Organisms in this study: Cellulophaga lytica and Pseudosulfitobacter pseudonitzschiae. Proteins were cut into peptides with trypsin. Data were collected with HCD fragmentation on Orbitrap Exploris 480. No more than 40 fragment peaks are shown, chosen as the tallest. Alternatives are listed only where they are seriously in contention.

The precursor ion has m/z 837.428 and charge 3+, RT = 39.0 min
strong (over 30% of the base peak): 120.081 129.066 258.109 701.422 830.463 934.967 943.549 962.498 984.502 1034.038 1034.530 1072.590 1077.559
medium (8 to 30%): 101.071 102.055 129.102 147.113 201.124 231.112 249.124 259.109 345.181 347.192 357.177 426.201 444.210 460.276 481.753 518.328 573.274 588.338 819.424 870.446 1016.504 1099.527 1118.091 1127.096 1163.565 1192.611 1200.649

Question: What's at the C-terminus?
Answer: Lysine, written K.

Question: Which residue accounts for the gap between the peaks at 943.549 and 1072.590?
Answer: It works out to 129.041, which fits glutamate (E) (residue mass 129.043).

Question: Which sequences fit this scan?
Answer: EFNSLSKEVEFQELEIQLAEK
Confidence: high

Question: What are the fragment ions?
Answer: imm Q = 101.071; a1 = 102.055; imm F = 120.081; y1-18 = 129.102; y1 = 147.113; SL internal = 201.124; a2 = 249.124; QE internal = 258.109; b2-18 = 259.109; SKE internal = 345.181; y3 = 347.192; y4 = 460.276; b5-18 = 573.274; y5 = 588.338; y6 = 701.422; y7 = 830.463; y8 = 943.549; b9-18 = 1016.504; b9 = 1034.530; y9 = 1072.590; b10 = 1163.565; y10 = 1200.649